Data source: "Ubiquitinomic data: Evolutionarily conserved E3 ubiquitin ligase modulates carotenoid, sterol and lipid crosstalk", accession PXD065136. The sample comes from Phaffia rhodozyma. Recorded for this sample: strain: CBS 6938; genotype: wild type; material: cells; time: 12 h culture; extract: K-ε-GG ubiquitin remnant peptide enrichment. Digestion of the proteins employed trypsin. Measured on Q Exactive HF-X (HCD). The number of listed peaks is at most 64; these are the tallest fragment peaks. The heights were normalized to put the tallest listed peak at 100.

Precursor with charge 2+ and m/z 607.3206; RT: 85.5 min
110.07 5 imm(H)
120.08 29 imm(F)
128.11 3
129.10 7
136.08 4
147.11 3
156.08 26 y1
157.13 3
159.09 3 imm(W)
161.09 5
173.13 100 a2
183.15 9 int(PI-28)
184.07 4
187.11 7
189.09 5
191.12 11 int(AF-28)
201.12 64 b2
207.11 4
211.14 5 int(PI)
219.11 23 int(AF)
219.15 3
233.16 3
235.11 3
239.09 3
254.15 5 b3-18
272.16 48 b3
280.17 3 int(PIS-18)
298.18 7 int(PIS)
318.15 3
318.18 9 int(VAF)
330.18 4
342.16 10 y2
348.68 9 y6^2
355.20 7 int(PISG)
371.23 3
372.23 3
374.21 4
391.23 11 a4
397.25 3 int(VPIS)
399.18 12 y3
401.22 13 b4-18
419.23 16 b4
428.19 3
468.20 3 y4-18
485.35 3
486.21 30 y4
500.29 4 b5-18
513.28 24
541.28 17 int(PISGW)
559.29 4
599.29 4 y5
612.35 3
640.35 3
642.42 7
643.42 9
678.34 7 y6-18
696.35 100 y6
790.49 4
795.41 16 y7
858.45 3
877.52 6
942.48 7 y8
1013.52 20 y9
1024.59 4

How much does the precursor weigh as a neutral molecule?
1212.627 Da, the result of (m/z minus 1.00728) times 2.

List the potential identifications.
TVAFVPISGWH (very high)

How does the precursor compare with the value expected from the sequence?
Compared with the calculated m/z (607.3218), the error amounts to -2.1 ppm.

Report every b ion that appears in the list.
b2, b3 and b4.